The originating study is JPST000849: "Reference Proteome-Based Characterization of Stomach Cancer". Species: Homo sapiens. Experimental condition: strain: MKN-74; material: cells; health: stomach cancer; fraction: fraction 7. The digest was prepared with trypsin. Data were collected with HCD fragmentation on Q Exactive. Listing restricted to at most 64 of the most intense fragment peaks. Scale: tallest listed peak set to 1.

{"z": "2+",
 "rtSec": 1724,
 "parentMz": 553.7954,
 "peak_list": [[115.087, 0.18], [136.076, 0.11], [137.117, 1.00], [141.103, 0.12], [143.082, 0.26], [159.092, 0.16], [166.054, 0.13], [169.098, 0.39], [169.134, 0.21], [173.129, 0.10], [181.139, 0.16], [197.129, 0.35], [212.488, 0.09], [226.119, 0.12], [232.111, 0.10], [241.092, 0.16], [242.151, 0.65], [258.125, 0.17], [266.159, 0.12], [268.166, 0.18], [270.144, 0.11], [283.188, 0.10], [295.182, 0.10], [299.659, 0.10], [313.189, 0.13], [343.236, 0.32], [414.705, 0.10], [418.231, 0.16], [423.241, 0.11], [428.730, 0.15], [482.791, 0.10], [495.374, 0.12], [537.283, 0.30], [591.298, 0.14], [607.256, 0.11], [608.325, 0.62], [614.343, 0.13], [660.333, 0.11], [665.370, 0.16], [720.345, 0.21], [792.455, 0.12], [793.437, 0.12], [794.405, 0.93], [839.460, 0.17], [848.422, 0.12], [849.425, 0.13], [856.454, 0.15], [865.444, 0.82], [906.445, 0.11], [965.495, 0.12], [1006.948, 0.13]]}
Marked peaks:
y1	181.139
y2	295.182
y3	423.241
y4	537.283
y5	608.325
y6	794.405
y7	865.444
b2	143.082
b3	242.151
b4	313.189
y5-NH3	591.298
y7-NH3	848.422
a2	115.087
internal AW	258.125
Imm-W	159.092
Hits:
1. AAVAWANQNR(+6) 99%
PTMs: a heavy SILAC label on R10; Precursor mass error: +3.5 ppm; Matched intensity: 44%; Organism: Homo sapiens; Measured neutral mass: 1105.576 Da